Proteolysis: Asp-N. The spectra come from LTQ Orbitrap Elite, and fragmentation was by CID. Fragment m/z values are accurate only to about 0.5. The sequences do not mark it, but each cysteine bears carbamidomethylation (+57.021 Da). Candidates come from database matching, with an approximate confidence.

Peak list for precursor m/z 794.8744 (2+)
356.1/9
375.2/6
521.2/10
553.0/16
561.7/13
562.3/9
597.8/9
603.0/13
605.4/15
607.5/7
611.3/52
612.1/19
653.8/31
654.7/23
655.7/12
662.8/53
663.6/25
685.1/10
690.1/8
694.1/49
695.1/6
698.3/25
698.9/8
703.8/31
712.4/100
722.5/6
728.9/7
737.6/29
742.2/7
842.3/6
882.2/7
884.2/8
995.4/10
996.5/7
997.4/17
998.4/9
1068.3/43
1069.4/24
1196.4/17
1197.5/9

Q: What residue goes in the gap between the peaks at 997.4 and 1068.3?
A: Measured gap 70.9 versus residue mass 71.0: a match to alanine (A).

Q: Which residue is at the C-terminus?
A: The residue is phenylalanine (F).

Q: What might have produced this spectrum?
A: DSPESACHLAKQVF
Estimated probability: 99%

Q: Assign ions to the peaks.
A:
y3-H2O: 375.2
y4: 521.2
b12++: 662.8
y12++: 694.1
b13++: 712.4
y13++: 737.6
y7: 842.3
b8: 884.2
b9: 997.4
b9 M+1: 998.4
b10: 1068.3
b10 M+1: 1069.4
b11: 1196.4
b11 M+1: 1197.5

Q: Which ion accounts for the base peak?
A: For m/z 712.4, the assignment is b13++: the first 13 residues (DSPESACHLAKQV), charge 2+.

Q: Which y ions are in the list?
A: y4, y7, y12 and y13.

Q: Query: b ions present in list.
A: b8, b9, b10, b11, b12 and b13.

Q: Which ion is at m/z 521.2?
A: Ion y4 is the peak at m/z 521.2: the last 4 residues (KQVF), charge 1+.